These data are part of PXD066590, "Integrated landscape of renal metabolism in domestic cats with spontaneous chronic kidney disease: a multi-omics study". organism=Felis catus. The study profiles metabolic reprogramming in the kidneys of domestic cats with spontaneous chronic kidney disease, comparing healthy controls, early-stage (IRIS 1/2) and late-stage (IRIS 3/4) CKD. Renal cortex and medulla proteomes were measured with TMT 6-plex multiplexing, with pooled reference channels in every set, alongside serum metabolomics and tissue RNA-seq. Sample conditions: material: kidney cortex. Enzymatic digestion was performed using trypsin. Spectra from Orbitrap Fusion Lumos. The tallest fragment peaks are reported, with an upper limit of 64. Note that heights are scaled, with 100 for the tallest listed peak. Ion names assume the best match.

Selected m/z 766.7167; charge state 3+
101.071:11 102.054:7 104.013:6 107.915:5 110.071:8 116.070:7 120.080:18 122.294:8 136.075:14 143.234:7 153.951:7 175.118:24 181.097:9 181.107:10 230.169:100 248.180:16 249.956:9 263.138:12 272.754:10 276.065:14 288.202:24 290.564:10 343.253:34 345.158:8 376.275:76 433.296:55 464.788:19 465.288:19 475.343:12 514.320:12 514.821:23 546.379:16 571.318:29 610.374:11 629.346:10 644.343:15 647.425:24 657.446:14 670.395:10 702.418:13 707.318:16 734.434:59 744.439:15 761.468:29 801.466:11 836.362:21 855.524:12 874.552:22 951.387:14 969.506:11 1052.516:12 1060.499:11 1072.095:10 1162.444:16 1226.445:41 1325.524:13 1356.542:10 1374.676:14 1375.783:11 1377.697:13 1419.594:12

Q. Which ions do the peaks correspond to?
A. 376.275 y1+, 433.296 y2+, 546.379 y3+, 647.425 y4+, 761.468 y5+, 874.552 y6+, 707.318 b4+, 836.362 b5+, 951.387 b6+, 1226.445 b8+, 1325.524 b9+, 744.439 y5-NH3+, 1162.444 b8-CH4SO+, 102.054 Imm-E, 230.169 whole tag

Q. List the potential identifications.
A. {"(tmt)-M(ox)SNEEDC(cam)DVVINTLGK(tmt)": "99%"}

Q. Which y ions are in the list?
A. y1, y2, y3, y4, y5 and y6.

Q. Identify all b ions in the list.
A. b4, b5, b6, b8 and b9.

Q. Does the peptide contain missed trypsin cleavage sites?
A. Missed sites: 0.

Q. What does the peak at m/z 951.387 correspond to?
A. At m/z 951.387 the ion is b6+, which denotes the first 6 residues (MSNEED), charge 1+.